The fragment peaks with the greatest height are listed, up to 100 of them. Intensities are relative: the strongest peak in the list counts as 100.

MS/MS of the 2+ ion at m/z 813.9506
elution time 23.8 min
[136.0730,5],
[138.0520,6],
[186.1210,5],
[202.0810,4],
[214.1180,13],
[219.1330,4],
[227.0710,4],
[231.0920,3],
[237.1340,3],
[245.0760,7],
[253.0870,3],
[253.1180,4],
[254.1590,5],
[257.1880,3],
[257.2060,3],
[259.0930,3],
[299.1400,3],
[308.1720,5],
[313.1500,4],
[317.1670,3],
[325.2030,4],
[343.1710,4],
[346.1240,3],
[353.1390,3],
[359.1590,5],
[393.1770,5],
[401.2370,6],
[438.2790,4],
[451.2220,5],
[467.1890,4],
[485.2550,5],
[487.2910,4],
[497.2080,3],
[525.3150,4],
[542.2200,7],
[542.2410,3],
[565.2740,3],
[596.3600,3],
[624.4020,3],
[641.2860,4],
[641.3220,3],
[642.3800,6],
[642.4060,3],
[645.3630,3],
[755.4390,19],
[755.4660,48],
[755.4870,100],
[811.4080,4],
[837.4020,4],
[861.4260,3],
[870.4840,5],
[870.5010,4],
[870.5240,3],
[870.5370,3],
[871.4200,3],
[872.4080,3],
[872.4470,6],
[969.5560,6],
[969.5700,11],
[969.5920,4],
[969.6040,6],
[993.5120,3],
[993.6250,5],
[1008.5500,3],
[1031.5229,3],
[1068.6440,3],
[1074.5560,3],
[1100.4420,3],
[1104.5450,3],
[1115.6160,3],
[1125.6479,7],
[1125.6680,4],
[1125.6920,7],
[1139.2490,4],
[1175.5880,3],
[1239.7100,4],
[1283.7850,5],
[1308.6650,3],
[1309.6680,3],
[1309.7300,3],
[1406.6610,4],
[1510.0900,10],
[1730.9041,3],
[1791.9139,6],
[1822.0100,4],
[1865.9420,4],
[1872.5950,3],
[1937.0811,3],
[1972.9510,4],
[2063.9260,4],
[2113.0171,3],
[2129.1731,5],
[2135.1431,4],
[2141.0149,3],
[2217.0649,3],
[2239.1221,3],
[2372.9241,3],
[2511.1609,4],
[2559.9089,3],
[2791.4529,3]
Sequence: VNSSNGVVDPRAISVL
Reliability: 0.99
PTMs: none
Elemental formula: C69H119N21O24
Observed mass: 1625.887 Da
Peak labels: 186.1210: a2; 214.1180: b2; 325.2030: PRA internal; 438.2790: PRAI internal; 525.3150: PRAIS internal; 542.2200: b6-NH3; 641.2860: b7-NH3; 755.4870: y7; 870.5010: y8; 872.4080: b9; 969.5700: y9; 1068.6440: y10; 1125.6680: y11; 1239.7100: y12; 1309.6680: b13; 1309.7300: y13-NH3

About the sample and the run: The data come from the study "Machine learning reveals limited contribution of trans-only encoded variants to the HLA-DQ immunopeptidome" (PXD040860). The sample is from Homo sapiens. Sample details: run type: fraction series; strain: IHW09060; material: HLA-homozygous B lymphoblastoid cells; medium: RPMI with 15% fetal bovine serum and sodium pyruvate; extract: HLA-DQ-bound peptides (SPVL3 antibody affinity eluate); fraction: RP-HPLC fraction 22. Digestion: none; peptides measured without protease treatment. The data come from TripleTOF 5600.